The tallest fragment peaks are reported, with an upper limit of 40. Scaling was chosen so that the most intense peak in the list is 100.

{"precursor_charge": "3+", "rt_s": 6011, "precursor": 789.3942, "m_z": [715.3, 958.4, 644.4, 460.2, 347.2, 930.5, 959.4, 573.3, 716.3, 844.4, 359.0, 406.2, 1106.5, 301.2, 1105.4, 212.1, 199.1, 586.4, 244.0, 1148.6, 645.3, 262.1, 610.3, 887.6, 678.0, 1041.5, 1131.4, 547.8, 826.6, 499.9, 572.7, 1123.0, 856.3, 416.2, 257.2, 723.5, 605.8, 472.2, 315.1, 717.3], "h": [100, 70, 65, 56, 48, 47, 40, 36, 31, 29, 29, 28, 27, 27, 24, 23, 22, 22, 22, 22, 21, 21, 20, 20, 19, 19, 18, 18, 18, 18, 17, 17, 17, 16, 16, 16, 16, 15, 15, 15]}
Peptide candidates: {"GTAGFTAADIENLM[Oxidation]NEAALLTAR": 0.90}
Chemical formula: C100H164N28O36S
Calculated monoisotopic mass: 2365.1584 Da
Matched intensity: 58%
Backbone bonds with an ion: 9 of 22
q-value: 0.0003
Source protein: ATP-dependent zinc metalloprotease FtsH (ftsH, D6GSH1)
Residues: 363-385
Species: Filifactor alocis
Peak annotations:
715.3 → y7
958.4 → y9
644.4 → y6
460.2 → y4
347.2 → y3
959.4 → y9 isotope
573.3 → y5
716.3 → y7 isotope
844.4 → y8
406.2 → a5
1105.4 → y10
212.1 → b3-H2O
1148.6 → b12
645.3 → y6 isotope
610.3 → y11²⁺
826.6 → b16²⁺
416.2 → b5-H2O

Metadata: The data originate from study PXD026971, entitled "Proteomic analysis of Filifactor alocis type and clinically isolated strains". The sample was sourced from Filifactor alocis. Conditions of this sample: material: cells; medium: fastidious anaerobe agar; time: 3 days; extract: tryptic digest (PreOmics iST). Digestion protease: trypsin. Fragmentation: HCD; instrument: Orbitrap Fusion. Low-resolution MS/MS; allow 0.5 m/z on fragment masses.